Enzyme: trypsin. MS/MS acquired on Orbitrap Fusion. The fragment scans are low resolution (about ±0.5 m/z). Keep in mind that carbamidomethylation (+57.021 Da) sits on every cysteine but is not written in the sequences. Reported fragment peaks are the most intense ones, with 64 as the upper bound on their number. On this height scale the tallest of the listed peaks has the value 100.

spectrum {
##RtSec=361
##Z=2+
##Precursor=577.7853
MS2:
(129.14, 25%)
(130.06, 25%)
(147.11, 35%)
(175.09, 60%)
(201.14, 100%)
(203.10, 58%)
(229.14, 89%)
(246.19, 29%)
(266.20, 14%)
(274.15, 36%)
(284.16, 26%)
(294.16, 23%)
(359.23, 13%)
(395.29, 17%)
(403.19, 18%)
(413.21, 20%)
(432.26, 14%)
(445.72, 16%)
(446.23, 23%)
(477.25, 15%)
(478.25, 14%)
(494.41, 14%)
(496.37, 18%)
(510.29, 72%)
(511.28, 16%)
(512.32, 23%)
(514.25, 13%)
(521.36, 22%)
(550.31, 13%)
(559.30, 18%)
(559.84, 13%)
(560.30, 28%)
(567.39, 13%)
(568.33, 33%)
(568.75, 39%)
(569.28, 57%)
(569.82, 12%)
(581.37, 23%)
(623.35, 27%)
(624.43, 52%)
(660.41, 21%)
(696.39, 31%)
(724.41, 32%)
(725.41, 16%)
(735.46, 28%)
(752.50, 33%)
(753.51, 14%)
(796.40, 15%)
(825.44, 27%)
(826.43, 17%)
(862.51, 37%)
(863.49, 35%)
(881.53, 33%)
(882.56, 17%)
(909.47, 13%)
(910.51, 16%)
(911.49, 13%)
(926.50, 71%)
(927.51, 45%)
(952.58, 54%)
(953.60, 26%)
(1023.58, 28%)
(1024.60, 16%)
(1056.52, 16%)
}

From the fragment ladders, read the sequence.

Charge 2+ and m/z 577.7853 put the neutral mass of the precursor at 1153.556 Da.

From the C-terminus, the y series, with water plus one proton (19.018) as its origin:
y1 147.11: +128.09 = K/Q
y2 294.16: +147.05 = a gap consistent with F, or M(+15.99)
y4 510.29: +216.13 = tentatively D + T, or E + S, order unknown
y5 623.35: +113.06 = L/I
y6 724.41: +101.06 = T
y7 825.44: +101.03 = T
y8 926.50: +101.06 = T
Between the last y ion and the whole peptide (MH+): 228.06 = tentatively D + L/I, or E + V, or M + P, or N + N, order unknown

From these steps alone: [228.06]TTTL[216.13][147.05](K/Q). Read L as L or I.

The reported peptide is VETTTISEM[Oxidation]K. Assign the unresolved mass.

VE accounts for the 228.06 gap (calc. 228.111).
SE accounts for the 216.13 gap (calc. 216.075).
M[Oxidation] accounts for the 147.05 gap (calc. 147.035).
Total: 1153.554 Da calculated, 1153.556 Da from the precursor.

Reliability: confident
Annotation:
| m/z | ion |
|---|---|
| 129.14 | y1-H2O |
| 147.11 | y1 |
| 201.14 | a2 |
| 229.14 | b2 |
| 294.16 | y2 |
| 403.19 | a4 |
| 413.21 | b4-H2O |
| 510.29 | y4 |
| 511.28 | y4 isotope |
| 514.25 | b5-H2O |
| 568.75 | p-H2O++ |
| 623.35 | y5 |
| 724.41 | y6 |
| 725.41 | y6 isotope |
| 825.44 | y7 |
| 826.43 | y7 isotope |
| 909.47 | y8-NH3 |
| 926.50 | y8 |
| 927.51 | y8 isotope |